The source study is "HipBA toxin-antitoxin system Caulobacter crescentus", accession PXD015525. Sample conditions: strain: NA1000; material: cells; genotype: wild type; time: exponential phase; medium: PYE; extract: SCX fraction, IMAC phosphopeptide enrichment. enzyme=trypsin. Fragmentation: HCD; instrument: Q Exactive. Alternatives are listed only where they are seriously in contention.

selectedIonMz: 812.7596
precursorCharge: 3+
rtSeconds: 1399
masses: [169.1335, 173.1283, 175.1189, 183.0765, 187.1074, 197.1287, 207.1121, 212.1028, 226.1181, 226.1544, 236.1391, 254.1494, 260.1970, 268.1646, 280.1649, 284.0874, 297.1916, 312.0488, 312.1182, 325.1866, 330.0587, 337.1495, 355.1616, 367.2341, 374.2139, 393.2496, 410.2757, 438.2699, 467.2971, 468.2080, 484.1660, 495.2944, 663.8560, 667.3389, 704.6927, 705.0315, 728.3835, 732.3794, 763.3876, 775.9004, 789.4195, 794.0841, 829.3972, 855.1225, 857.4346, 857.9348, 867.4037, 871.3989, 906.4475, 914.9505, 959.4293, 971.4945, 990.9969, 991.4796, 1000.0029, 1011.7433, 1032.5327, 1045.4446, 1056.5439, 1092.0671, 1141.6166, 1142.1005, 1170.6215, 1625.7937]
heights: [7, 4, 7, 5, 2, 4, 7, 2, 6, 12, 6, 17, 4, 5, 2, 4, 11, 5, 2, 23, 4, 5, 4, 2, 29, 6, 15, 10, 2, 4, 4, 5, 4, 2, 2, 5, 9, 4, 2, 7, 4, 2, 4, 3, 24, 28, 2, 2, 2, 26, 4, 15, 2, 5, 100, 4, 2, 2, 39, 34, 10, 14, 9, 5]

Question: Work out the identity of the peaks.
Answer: y1+ +R (175.1189), y4+ +AGA (374.2139), y11+ (1170.6215), y12++ +R (663.8560), y13++ +H (732.3794), y14++ +S (775.9004), y15++ +Y (857.4346), y16++ +D (914.9505), y17++ +I (971.4945), y18++ +G (1000.0029), y19++ +L (1056.5439), y20++ +A (1092.0671), b3+ +GPV (254.1494), b4+ +A (325.1866), b5+ +L (438.2699), b6+ +G (495.2944), b15++ (789.4195), y16-NH3++ (906.4475), y18-H2O++ (990.9969), y18-NH3++ (991.4796), b3-H2O+ (236.1391), a3+ (226.1544), a4+ (297.1916), a5+ (410.2757), a6+ (467.2971), internal-PV-CO (169.1335), internal-PV (197.1287), internal-PVA (268.1646), y15++ isotope (857.9348)

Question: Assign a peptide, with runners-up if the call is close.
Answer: GPVALGIDYSHRPLTEQLDAGAR (99%)

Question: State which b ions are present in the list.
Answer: b3, b4, b5, b6 and b15.

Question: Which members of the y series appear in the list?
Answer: y1, y4, y11, y12, y13, y14, y15, y16, y17, y18, y19 and y20.